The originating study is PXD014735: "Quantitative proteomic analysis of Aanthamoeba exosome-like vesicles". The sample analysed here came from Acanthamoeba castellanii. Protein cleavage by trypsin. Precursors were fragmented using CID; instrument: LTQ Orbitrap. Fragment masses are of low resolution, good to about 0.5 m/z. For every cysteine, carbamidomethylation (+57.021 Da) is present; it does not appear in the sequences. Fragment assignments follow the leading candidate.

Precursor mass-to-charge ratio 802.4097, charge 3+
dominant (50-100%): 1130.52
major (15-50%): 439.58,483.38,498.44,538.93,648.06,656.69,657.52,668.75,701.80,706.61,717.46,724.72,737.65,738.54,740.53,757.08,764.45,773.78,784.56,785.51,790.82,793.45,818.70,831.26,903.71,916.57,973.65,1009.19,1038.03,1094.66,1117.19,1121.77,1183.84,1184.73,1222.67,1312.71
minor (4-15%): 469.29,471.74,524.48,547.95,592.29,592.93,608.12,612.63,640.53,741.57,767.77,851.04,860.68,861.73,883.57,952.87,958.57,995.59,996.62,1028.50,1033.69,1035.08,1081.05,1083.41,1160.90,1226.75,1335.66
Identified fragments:
y7	860.68
y8	973.65
y10	1183.84
y11++	656.69
y15++	883.57
b7	640.53
b10	995.59
b11	1094.66
b11++	547.95
b12	1222.67
b15++	773.78
b16++	831.26
b21++	1130.52
b11-H2O++	538.93
b15-H2O++	764.45
y10 M+1	1184.73
Best match: YSSSGTGNQLVQPLLDNQIGWK [highly likely]
Modified residues: none
Calculated monoisotopic mass: 2404.2023 Da
Cleavages seen: 8 of 21
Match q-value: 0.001
Protein: Proteasome subunit beta (ACA1_057790, L8GX50)
Position in protein: 157-178
Order taken from the database: Y1-G7, N8-L10, P13-L14, N17-W21